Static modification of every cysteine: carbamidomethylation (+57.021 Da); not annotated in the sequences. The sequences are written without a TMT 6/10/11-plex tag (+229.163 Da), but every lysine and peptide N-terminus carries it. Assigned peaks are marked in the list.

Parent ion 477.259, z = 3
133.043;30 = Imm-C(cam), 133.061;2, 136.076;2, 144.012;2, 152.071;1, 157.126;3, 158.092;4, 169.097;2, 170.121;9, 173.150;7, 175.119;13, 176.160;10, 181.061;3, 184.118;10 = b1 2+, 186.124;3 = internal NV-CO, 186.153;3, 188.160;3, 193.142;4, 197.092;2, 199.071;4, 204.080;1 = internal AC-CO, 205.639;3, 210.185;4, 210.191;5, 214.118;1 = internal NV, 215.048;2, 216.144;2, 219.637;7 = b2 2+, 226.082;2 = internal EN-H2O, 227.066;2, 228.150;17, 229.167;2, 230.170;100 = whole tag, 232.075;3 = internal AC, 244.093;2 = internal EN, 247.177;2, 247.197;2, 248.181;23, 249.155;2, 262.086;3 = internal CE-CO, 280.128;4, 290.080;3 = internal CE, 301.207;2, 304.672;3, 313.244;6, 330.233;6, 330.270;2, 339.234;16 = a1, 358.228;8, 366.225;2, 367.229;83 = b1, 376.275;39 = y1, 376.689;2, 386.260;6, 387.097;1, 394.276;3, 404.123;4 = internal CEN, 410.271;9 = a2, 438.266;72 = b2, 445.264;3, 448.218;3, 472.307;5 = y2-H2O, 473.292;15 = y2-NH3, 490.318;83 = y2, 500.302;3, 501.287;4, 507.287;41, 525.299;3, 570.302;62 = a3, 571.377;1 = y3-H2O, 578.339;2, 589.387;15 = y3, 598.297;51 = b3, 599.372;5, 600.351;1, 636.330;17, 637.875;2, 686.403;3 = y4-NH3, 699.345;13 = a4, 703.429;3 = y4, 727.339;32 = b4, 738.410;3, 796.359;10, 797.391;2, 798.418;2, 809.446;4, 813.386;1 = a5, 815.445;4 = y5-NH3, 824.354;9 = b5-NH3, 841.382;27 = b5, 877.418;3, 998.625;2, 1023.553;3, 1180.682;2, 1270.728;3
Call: HACENVNK
Certainty: 0.99
Alternative assignments: none close
Mods: only the fixed ones
Monoisotopic mass: 1428.7549 Da
Share of listed intensity explained: 70%
Backbone bonds with an ion: 7 of 7
Observed mass: 1428.755 Da
Order taken from the database: none

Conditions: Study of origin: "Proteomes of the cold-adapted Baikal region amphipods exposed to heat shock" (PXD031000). Recorded for this sample: organism: Eulimnogammarus cyaneus; material: whole body; mixed conditions: heat shock (24.6 °C, 24 h), control 6 °C before and after exposition, pooled reference. Digestion of the proteins employed trypsin. The instrument used was Q Exactive. These are deconvoluted peaks, so an ion of higher charge, the precursor included, can appear at its 1+ m/z.